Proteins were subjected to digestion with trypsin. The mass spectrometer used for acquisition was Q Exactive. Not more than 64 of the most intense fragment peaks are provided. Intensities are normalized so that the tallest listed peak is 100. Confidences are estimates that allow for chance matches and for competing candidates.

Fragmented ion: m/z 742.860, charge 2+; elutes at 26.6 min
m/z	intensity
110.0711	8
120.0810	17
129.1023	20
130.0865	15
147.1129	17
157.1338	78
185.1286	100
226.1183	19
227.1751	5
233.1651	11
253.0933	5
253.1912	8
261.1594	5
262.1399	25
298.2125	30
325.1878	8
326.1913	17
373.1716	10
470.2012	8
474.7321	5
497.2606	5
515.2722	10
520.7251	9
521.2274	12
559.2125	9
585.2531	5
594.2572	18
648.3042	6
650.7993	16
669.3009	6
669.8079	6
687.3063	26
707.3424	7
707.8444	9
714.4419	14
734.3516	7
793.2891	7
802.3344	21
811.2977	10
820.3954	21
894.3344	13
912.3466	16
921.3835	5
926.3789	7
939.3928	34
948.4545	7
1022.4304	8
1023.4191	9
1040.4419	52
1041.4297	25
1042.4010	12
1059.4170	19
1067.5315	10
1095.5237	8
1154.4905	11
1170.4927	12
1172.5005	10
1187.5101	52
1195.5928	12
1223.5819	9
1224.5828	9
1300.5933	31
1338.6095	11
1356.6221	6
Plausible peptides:
* ALLFTHDQFQDK plus a sodium ion in place of a proton (+21.982 Da), site not determined (good, 90%)
Assignments:
- imm. H, 110.0711
- imm. F, 120.0810
- y1-H2O, 129.1023
- y1-NH3, 130.0865
- y1, 147.1129
- a2, 157.1338
- b2, 185.1286
- int(LL), 227.1751
- int(LF-CO), 233.1651
- int(LF), 261.1594
- y2, 262.1399
- b3, 298.2125
- y3-NH3, 373.1716
- y7²⁺, 470.2012
- b8²⁺, 474.7321
- y8²⁺, 520.7251
- y8²⁺ isotope, 521.2274
- y9-H2O²⁺, 585.2531
- y9²⁺, 594.2572
- y5-NH3, 648.3042
- y10²⁺, 650.7993
- b11²⁺, 669.8079
- y11²⁺, 707.3424
- y11²⁺ isotope, 707.8444
- prec-NH3²⁺, 734.3516
- y6, 802.3344
- b7, 820.3954
- y7-H2O, 921.3835
- y7, 939.3928
- b8, 948.4545
- y8-H2O, 1022.4304
- y8-NH3, 1023.4191
- y8, 1040.4419
- a9, 1067.5315
- b9, 1095.5237
- y9-NH3, 1170.4927
- y9, 1187.5101
- a10, 1195.5928
- b10, 1223.5819
- b10 isotope, 1224.5828
- y10, 1300.5933
- b11, 1338.6095